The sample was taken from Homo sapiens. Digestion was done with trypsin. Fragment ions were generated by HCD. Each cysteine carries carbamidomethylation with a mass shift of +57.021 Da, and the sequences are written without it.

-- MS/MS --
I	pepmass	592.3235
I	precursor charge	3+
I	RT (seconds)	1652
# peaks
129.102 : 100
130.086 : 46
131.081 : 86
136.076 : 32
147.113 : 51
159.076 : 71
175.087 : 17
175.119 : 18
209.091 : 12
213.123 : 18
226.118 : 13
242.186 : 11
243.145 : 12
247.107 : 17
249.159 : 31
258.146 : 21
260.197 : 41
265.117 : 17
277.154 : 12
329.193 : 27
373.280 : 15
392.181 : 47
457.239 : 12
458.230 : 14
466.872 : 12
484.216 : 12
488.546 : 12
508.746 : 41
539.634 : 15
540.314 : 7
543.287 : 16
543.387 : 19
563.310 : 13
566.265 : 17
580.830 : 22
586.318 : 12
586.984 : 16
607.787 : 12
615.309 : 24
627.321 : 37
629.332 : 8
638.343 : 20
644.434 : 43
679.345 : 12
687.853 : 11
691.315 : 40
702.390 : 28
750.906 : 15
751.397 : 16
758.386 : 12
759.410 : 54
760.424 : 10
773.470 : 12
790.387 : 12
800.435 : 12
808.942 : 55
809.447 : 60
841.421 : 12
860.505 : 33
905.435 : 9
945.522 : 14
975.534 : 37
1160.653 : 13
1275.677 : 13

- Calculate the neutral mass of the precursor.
  1773.949 Da, obtained as 3 × (m/z − 1.00728).

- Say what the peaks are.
  y1 +K = 147.113 | y2 +I = 260.197 | y3 +L = 373.280 | y5 +GL = 543.387 | y6 +T = 644.434 | y7 +E = 773.470 | y8 +S = 860.505 | y9 +D = 975.534 | y11 +GK = 1160.653 | y11^2+ = 580.830 | y12 +D = 1275.677 | y12^2+ = 638.343 | y13^2+ +K = 702.390 | y14^2+ +N = 759.410 | y15^2+ +V = 808.942 | y15^3+ = 539.634 | y16^3+ +A = 563.310 | b2 +SA = 159.076 | b3 +V = 258.146 | b6 +NKD = 615.309 | b9^2+ +GKD = 458.230 | b11^2+ +SE = 566.265 | b15^2+ = 758.386 | y1-H2O = 129.102 | y1-NH3 = 130.086 | y2-H2O = 242.186 | y12-H2O^2+ = 629.332 | y14-NH3^2+ = 750.906 | b12-H2O^2+ = 607.787 | a2 = 131.081 | parent-H2O^3+ = 586.318 | internal NK = 243.145 | internal VNKD = 457.239 | y15^2+ isotope = 809.447

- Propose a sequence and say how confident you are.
  1. SAVNKDGKDSETGLLIK (99%)